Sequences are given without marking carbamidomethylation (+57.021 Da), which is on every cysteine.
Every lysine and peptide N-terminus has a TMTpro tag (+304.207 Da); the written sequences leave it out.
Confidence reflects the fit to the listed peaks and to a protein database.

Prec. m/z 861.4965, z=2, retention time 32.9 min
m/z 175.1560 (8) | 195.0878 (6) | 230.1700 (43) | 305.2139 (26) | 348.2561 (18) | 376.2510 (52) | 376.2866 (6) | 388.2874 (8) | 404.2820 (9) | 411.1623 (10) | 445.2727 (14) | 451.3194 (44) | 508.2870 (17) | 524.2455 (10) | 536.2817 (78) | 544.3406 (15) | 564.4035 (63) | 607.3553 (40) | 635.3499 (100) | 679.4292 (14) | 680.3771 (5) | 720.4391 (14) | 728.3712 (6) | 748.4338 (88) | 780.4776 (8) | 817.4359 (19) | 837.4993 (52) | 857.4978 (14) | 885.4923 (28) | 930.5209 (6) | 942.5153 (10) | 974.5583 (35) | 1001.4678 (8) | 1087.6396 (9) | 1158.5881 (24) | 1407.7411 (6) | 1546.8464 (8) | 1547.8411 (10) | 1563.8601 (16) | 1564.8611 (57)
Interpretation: ACVIHGTDLK
Assignment confidence: firm
Lower-ranked matches: nothing close
Modified residues: only the fixed ones
Mass error: -0.4 ppm
Intensity explained: 75%
Backbone bonds with an ion: 9 of 9
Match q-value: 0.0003
Source protein: Sodium/potassium-transporting ATPase subunit alpha-3 (Atp1a3, P06687)
Location: 652-661
Observed mass: 1720.978 Da
Annotated peaks:
195.0878,HG internal
305.2139,whole tag
348.2561,a1
376.2510,b1
411.1623,HGTD internal
451.3194,y1
508.2870,a2
536.2817,b2
564.4035,y2
607.3553,a3
635.3499,b3
679.4292,y3
720.4391,a4
748.4338,b4
780.4776,y4
837.4993,y5
857.4978,a5
885.4923,b5
942.5153,b6
974.5583,y6
1087.6396,y7
1158.5881,b8

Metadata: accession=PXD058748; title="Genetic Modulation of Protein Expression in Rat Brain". The specimen is from Rattus norvegicus. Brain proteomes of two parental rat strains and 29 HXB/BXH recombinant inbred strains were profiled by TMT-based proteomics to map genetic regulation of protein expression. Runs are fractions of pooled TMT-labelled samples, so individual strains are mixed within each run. Recorded for this sample: material: whole brain. Proteolysis was carried out with trypsin. Spectra were acquired by HCD fragmentation; the instrument was Orbitrap Fusion.